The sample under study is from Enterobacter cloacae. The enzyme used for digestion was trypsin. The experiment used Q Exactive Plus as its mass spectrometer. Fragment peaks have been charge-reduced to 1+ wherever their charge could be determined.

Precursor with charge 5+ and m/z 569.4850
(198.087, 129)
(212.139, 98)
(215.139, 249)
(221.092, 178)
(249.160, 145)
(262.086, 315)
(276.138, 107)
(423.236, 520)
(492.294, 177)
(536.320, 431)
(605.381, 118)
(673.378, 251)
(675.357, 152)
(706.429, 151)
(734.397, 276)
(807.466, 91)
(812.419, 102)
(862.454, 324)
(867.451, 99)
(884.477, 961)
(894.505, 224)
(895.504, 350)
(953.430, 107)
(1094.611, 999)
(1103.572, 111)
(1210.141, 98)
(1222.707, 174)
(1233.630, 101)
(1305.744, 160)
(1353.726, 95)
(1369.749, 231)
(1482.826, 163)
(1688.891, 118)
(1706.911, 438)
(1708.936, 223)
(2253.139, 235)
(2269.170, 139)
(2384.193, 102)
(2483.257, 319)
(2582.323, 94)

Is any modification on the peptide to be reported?
Yes. To report: oxidation on M2 and oxidation on M14.

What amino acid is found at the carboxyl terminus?
Residue: arginine (R).

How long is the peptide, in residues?
24 residues.

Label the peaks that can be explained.
423.236	y3 +FTR
536.320	y4 +L
673.378	y5 +H
884.477	y7 +PN
1094.611	y9 +PL
1222.707	y10 +K
1369.749	y11 +M[+15.9949]
1482.826	y12 +I
2269.170	y19
2384.193	y20 +D
2483.257	y21 +V
2582.323	y22 +V
262.086	b2 +NM[+15.9949]
867.451	y7-NH3
1305.744	y11-CH4SO
198.087	b2-CH4SO
276.138	M[+15.9949]K internal

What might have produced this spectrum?
NM[+15.9949]VVDTHTANDFIM[+15.9949]KPLPNHLFTR
Probability: 0.98

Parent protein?
Arginine deiminase (arcA_2, A0A144J8V4), residues 134 to 157; it is shared, with other genes numbering 2.

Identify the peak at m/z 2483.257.
Identity of m/z 2483.257: y21 - the last 21 residues (VDTHTANDFIMKPLPNHLFTR), charge 1+.

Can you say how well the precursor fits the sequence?
Calculated m/z 569.4852 implies an error of -0.3 ppm.